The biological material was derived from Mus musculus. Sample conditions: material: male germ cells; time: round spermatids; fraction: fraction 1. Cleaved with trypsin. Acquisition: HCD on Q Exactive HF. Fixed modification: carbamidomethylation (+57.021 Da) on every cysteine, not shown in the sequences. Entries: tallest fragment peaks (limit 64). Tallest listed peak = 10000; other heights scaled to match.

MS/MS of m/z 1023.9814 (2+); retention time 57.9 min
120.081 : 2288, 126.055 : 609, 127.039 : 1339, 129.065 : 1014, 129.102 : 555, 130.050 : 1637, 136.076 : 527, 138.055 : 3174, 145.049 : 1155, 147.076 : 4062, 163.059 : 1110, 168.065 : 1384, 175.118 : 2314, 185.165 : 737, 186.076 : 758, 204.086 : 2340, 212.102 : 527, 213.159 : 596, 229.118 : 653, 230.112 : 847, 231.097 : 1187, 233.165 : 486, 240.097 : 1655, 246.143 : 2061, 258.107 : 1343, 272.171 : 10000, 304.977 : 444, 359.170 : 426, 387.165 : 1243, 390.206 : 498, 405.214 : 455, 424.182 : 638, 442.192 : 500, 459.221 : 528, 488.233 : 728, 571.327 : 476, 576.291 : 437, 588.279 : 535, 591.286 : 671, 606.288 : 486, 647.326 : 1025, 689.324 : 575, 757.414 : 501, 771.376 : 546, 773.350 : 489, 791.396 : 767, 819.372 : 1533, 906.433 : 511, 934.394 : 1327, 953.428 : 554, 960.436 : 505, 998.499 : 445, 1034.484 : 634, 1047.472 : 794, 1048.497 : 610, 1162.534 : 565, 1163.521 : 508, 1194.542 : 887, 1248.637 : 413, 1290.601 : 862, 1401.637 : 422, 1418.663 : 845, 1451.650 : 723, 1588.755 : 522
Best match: TEVEGLQQQQDSLWTER - 90%
Modified residues: none; Formula: C86H135N25O33; Error: -8.4 ppm; Matched intensity: 14%; Cleavages seen: 11 of 16; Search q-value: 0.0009; Species: Mus musculus; Stretches of unproven order: T1-E2, V3-E4, G5-L6, S12-L13, T15-E16
Fragment assignments:
120.081 : 2288 <unassigned>, 126.055 : 609 <unassigned>, 127.039 : 1339 <unassigned>, 129.065 : 1014 <unassigned>, 129.102 : 555 <unassigned>, 130.050 : 1637 <unassigned>, 136.076 : 527 <unassigned>, 138.055 : 3174 <unassigned>, 145.049 : 1155 <unassigned>, 147.076 : 4062 <unassigned>, 163.059 : 1110 <unassigned>, 168.065 : 1384 <unassigned>, 175.118 : 2314 <y1>, 185.165 : 737 <unassigned>, 186.076 : 758 <unassigned>, 204.086 : 2340 <unassigned>, 212.102 : 527 <unassigned>, 213.159 : 596 <unassigned>, 229.118 : 653 <unassigned>, 230.112 : 847 <unassigned>, 231.097 : 1187 <b2>, 233.165 : 486 <unassigned>, 240.097 : 1655 <unassigned>, 246.143 : 2061 <unassigned>, 258.107 : 1343 <unassigned>, 272.171 : 10000 <unassigned>, 304.977 : 444 <unassigned>, 359.170 : 426 <unassigned>, 387.165 : 1243 <unassigned>, 390.206 : 498 <unassigned>, 405.214 : 455 <y3>, 424.182 : 638 <unassigned>, 442.192 : 500 <unassigned>, 459.221 : 528 <unassigned>, 488.233 : 728 <unassigned>, 571.327 : 476 <unassigned>, 576.291 : 437 <unassigned>, 588.279 : 535 <unassigned>, 591.286 : 671 <y4>, 606.288 : 486 <unassigned>, 647.326 : 1025 <unassigned>, 689.324 : 575 <unassigned>, 757.414 : 501 <unassigned>, 771.376 : 546 <unassigned>, 773.350 : 489 <unassigned>, 791.396 : 767 <y6>, 819.372 : 1533 <unassigned>, 906.433 : 511 <y7>, 934.394 : 1327 <unassigned>, 953.428 : 554 <unassigned>, 960.436 : 505 <unassigned>, 998.499 : 445 <unassigned>, 1034.484 : 634 <y8>, 1047.472 : 794 <unassigned>, 1048.497 : 610 <unassigned>, 1162.534 : 565 <y9>, 1163.521 : 508 <unassigned>, 1194.542 : 887 <unassigned>, 1248.637 : 413 <unassigned>, 1290.601 : 862 <y10>, 1401.637 : 422 <y11-NH3>, 1418.663 : 845 <y11>, 1451.650 : 723 <unassigned>, 1588.755 : 522 <y13>